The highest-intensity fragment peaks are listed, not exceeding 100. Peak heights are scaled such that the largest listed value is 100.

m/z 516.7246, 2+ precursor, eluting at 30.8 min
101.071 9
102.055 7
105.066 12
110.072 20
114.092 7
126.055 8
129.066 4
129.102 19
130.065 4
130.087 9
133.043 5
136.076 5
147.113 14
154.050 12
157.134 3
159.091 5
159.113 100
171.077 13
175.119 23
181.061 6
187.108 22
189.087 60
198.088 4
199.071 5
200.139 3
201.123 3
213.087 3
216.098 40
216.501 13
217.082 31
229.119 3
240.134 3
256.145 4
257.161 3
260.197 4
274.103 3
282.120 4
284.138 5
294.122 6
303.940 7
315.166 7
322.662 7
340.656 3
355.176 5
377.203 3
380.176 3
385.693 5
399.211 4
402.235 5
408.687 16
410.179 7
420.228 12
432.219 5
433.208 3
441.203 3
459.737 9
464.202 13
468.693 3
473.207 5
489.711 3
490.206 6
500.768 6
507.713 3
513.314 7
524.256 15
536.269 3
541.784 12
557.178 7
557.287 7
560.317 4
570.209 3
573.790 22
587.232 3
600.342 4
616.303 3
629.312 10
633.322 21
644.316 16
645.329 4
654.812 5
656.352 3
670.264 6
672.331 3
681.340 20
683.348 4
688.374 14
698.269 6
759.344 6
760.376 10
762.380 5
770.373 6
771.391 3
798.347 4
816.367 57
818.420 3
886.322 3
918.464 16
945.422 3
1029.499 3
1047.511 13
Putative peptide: SEGDSHC[Carbamidomethyl]LK (confident)
Modified residues: carbamidomethylation on C7; Molecular formula: C40H65N13O17S; Calculated monoisotopic mass: 1031.4342 Da; Mass error: +0.4 ppm; Intensity explained: 33%; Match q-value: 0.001; Termini: one end was not made by the enzyme; Stretches of unproven order: none
Ions assigned:
y1	147.113
y2	260.197
y3	420.228
y4	557.287
y5	644.316
y5++	322.662
y6	759.344
y6++	380.176
y7	816.367
y7++	408.687
y8++	473.207
b2	217.082
b3	274.103
y1-H2O	129.102
y1-NH3	130.087
y8-H2O++	464.202
b2-H2O	199.071
a2	189.087
parent-H2O++	507.713
imm(E)	102.055
imm(H)	110.072
imm(C(cam))	133.043

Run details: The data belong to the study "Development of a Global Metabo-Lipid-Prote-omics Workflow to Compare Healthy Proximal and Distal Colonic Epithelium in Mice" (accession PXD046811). Biological source: Mus musculus. Sample details: genotype: wild type; health: healthy. enzyme=trypsin. The instrument in this experiment was Q Exactive HF-X; ions were fragmented by HCD.